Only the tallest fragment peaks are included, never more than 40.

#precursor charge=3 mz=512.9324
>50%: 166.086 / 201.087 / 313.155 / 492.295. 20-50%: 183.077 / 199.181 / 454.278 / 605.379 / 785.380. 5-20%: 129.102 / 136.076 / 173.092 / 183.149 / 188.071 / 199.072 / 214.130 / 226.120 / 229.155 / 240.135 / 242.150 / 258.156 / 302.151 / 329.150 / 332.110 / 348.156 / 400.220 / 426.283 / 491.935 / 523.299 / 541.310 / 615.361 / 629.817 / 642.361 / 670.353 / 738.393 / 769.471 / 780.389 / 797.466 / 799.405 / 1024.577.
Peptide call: RTPVSEDM[+15.9949]LGRIF (0.99)
Modifications: oxidation on M8 | Elemental formula: C66H109N19O21S | Theoretical neutral mass: 1535.7766 Da | Explained intensity: 38% | Backbone bonds with an ion: 9 of 12 | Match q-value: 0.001 | Protein match: V-type proton ATPase subunit B 1 (vha-12, Q19626) | Taxon: Caenorhabditis elegans | Neutral mass: 1535.775 Da
Ions assigned: y4 (492.295), y1 (166.086), y5 (605.379), b7 (785.380), b4 (454.278), a4 (426.283), b2 (258.156), b6 (670.353), b5-H2O (523.299), b11++ (629.817), b5 (541.310), SED internal (332.110), a6 (642.361)

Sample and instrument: In terms of species, the sample is from Caenorhabditis elegans. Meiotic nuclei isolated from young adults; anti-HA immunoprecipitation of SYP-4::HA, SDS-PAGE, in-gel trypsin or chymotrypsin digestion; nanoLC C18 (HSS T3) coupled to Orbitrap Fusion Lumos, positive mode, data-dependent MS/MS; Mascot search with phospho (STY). Conditions of this sample: strain: syp-4::ha(ie29); gfp::cosa-1(meIs8); genotype: HA-tagged SYP-4, GFP-tagged COSA-1; material: meiotic nuclei from germline; time: young adult (48 hours after L1); medium: peptone-enriched nematode growth medium with E. coli OP50; treatment: bait: anti-HA antibody (SYP-4::HA); extract: anti-HA immunoprecipitation, in-gel digestion. Protein digestion was performed with chymotrypsin.